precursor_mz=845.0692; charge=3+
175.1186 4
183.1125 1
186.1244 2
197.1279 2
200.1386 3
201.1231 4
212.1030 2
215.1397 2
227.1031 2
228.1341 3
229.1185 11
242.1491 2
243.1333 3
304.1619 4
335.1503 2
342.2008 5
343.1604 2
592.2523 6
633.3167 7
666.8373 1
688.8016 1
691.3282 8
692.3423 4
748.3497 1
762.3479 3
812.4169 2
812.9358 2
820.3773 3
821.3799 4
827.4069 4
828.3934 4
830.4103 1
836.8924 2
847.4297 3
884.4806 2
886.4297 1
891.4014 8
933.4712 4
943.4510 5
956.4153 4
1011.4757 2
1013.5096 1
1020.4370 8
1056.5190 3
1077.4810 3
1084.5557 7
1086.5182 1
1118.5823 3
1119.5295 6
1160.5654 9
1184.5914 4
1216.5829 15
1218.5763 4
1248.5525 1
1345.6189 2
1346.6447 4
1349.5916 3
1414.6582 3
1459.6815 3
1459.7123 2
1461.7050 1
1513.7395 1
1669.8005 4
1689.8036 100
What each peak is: 175.1186 [y1 +R], 335.1503 [y2 +C(+57.02)], 592.2523 [y4 +QE], 691.3282 [y5 +V], 762.3479 [y6 +A], 891.4014 [y7 +E], 1020.4370 [y8 +E], 1119.5295 [y9 +V], 1248.5525 [y10 +E], 1349.5916 [y11 +T], 943.4510 [b8], 1056.5190 [b9 +L], 1184.5914 [b10 +Q], 1414.6582 [b12 +TE], 1513.7395 [b13 +V], 886.4297 [b15++ +EE]
Proposed peptide: K(+57.02)LEGDNTQLQTEVEEAVQEC(+57.02)R
Confidence: 0.70
Other contenders: (+57.02)-KLEGDNTQLQTEVEEAVQEC(+57.02)R, 0.15
The doubt is over which residue is modified.
Measured neutral mass: 2532.186 Da

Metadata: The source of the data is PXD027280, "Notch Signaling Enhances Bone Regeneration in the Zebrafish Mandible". Sample origin: Danio rerio. The sample: material: regenerating mandible tissue. Digestion protease: trypsin. Source instrument: Q Exactive HF. Charge deconvolution was applied to those fragments whose charge was readable.